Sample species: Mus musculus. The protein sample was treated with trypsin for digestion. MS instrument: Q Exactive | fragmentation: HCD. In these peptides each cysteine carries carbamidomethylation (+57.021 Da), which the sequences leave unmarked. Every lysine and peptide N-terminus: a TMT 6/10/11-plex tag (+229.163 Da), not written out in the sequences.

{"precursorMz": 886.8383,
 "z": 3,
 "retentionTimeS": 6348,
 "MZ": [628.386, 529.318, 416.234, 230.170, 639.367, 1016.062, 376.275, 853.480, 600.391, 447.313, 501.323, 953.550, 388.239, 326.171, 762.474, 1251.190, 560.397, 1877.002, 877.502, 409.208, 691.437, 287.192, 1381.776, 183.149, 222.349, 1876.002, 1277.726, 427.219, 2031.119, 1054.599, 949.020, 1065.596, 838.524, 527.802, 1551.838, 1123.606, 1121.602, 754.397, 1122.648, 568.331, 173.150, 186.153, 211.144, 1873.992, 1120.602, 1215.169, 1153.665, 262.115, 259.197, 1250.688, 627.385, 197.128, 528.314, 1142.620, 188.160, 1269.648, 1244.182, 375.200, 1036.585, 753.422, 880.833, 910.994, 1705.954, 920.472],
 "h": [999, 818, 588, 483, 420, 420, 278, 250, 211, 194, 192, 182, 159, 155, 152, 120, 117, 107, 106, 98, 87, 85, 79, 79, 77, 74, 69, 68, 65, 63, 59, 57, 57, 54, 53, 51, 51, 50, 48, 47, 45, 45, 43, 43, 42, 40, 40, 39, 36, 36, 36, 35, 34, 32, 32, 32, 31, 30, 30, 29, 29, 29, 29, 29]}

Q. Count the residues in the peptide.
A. 20 residues long.

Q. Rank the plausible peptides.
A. GELVPLDTVLDMLRDAMLAK
Probability correct: 0.99
Also possible: none in contention

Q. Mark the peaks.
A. [(183.149, "internal PL-CO"), (197.128, "internal VP"), (211.144, "internal PL"), (230.170, "tag ion"), (259.197, "a1+"), (287.192, "b1+"), (326.171, "internal PLD"), (376.275, "y1+"), (388.239, "a2+"), (416.234, "b2+"), (427.219, "internal PLDT"), (447.313, "y2+"), (501.323, "a3+"), (529.318, "b3+"), (560.397, "y3+"), (600.391, "a4+"), (628.386, "b4+"), (639.367, "y9++"), (691.437, "y4+"), (753.422, "y11++"), (762.474, "y5+"), (838.524, "b6+"), (853.480, "y13++"), (877.502, "y6+"), (880.833, "precursor-H2O+++"), (910.994, "y14++"), (949.020, "b15++"), (953.550, "b7+"), (1016.062, "y16++"), (1036.585, "b8-H2O+"), (1054.599, "b8+"), (1065.596, "y17++"), (1153.665, "b9+"), (1277.726, "y9+"), (1381.776, "b11+"), (1705.954, "y13+"), (2031.119, "y16+")]